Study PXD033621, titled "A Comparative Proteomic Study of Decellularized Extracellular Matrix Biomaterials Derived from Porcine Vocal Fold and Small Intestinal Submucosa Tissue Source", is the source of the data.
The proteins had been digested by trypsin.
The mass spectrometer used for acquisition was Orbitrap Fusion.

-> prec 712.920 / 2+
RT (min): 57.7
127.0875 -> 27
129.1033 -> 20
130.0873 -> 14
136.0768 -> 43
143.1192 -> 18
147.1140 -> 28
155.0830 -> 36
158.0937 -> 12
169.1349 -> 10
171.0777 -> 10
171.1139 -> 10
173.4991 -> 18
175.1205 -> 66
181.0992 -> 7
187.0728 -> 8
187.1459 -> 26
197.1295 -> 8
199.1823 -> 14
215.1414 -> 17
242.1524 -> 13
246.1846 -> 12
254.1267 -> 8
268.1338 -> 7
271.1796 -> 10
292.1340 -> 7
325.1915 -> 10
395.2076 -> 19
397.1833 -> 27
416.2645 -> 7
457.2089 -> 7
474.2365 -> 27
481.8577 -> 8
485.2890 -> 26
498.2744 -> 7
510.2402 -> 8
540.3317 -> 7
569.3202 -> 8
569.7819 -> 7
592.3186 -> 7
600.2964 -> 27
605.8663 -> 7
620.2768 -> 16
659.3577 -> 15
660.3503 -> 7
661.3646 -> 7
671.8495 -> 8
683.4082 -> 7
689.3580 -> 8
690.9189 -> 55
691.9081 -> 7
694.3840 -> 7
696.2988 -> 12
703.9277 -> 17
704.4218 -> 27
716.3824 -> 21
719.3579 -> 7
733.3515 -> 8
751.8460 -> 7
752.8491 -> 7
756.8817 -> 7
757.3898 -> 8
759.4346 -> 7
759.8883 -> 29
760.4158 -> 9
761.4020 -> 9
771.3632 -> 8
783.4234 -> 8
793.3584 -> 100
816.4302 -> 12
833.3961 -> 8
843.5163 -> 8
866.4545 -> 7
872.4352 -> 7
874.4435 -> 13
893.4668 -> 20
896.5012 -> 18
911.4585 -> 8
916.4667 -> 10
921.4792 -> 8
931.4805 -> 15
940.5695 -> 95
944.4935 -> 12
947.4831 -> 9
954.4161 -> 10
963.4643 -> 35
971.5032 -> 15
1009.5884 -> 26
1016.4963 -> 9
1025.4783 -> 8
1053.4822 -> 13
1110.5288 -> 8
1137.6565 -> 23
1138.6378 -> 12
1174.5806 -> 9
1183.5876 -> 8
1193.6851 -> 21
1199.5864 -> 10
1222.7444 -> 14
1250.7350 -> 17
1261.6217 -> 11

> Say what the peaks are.
175.12: y1 | 416.26: y3 | 843.52: y7 | 940.57: y8 | 605.87: y10++ | 215.14: b2 | 485.29: b4 | 783.42: b7 | 896.50: b8 | 1009.59: b9 | 1137.66: b10 | 569.32: b10++ | 1250.74: b11 | 158.09: y1-NH3 | 271.18: y2-NH3 | 540.33: y9-NH3++ | 1193.69: y10-NH3 | 197.13: b2-H2O | 187.15: a2 | 1222.74: a11 | 703.93: parent-H2O++ | 704.42: parent-NH3++

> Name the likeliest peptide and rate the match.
{"TLNRPSNLLQLR": "firm"}

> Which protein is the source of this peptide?
Serpin domain-containing protein (LOC396684, F1SCC7), residues 168 to 179; the same sequence is also encoded elsewhere (other genes: 4).

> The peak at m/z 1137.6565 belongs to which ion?
What appears at m/z 1137.6565 is b10, namely the first 10 residues (TLNRPSNLLQ), charge 1+.

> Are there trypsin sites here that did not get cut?
Missed sites: 0.